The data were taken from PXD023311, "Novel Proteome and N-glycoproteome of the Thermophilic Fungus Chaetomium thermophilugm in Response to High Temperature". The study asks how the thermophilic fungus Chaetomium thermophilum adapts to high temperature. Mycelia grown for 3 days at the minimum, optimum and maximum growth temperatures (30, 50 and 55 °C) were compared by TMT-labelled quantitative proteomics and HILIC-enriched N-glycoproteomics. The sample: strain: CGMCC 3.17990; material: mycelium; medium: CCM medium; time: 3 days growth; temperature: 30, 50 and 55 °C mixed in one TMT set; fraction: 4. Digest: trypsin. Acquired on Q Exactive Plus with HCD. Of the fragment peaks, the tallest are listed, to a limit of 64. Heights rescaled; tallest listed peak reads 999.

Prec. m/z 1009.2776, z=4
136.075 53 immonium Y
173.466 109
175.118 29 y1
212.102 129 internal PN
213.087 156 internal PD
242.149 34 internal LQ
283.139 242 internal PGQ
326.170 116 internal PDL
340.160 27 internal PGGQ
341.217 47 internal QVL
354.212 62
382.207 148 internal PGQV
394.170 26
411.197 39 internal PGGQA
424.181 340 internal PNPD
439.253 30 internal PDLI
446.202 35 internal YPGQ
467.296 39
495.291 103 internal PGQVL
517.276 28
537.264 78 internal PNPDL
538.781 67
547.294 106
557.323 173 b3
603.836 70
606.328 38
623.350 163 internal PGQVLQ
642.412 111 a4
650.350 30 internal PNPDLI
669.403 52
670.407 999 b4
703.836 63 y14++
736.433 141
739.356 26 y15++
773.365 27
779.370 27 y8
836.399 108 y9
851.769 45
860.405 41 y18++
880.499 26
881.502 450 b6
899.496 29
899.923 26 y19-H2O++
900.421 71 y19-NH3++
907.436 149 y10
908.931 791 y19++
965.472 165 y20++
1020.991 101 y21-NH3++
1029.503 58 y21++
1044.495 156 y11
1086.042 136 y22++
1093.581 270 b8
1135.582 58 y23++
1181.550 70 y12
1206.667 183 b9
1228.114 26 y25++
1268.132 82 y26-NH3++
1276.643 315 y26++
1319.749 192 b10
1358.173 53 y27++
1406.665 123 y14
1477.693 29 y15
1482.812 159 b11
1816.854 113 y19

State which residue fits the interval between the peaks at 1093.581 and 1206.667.
gap=113.086; residue=leucine or isoleucine (L/I); residue mass=113.084

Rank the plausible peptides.
[TMT6plex]-VNNIPNPDLIYPGQVLQIPGGQAPQHHAGGNFGASAR - confident

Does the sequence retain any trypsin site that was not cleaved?
Zero missed sites.

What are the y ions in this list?
y1, y8, y9, y10, y11, y12, y14, y15, y18, y19, y20, y21, y22, y23, y25, y26 and y27.

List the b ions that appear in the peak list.
b3, b4, b6, b8, b9, b10 and b11.